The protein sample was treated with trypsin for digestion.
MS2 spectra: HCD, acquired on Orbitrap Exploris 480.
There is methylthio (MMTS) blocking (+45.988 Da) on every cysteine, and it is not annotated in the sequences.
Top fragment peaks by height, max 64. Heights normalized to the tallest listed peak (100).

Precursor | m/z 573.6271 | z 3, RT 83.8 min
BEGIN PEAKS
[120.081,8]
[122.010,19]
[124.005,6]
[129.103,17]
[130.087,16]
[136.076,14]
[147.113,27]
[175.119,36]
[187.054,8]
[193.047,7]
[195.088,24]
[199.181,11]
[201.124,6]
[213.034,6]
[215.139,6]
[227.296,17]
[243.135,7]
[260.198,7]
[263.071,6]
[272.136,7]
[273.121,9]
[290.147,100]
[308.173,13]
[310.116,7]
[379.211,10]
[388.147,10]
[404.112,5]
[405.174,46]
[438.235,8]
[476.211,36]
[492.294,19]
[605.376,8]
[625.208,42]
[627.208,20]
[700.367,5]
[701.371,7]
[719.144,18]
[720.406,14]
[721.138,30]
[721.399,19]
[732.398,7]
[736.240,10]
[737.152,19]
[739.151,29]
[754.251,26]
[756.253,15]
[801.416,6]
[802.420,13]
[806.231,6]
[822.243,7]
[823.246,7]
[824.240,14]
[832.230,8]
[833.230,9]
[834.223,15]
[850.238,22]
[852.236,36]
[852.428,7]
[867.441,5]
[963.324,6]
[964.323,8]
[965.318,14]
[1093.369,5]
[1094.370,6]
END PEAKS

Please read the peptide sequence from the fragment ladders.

The precursor's neutral mass is 1717.859 Da, given m/z 573.6271 and charge 3+.

Starting from water plus a proton (19.018), the y series reads from the C-terminus:
y1 147.113: +128.095 = K
y2 260.198: +113.085 = L/I
y(n) 721.399: +461.201 = an unresolved gap
y(n) 852.428: +131.029 = M
Going from the last y ion to the whole peptide (MH+): 866.44 = an unresolved gap

b ladder (N-terminus first), start = proton (1.007):
b2 195.088: +194.081 = perhaps G + H (order unknown)
b3 308.173: +113.085 = L/I
b4 379.211: +71.038 = A
b5 492.294: +113.083 = L/I
b6 605.376: +113.082 = L/I
b7 720.406: +115.030 = D
b8 867.441: +147.035 = M(+15.99)

These steps get as far as <gap 194.081>LALLDM[Oxidation]M<gap 461.201>LK, leaving the gaps open. Any L could be I.

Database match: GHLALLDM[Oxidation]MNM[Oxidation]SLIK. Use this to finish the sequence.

194.081: GH, 194.080 by calculation
461.201: NM[Oxidation]SL, 461.194 by calculation
The peptide's calculated mass is 1717.857 Da.

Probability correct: 95%
Interpreted peaks: {"129.103": "y1-H2O", "130.087": "y1-NH3", "147.113": "y1", "195.088": "b2", "260.198": "y2", "308.173": "b3", "379.211": "b4", "492.294": "b5", "605.376": "b6", "720.406": "b7", "721.399": "y6", "852.428": "y7", "867.441": "b8"}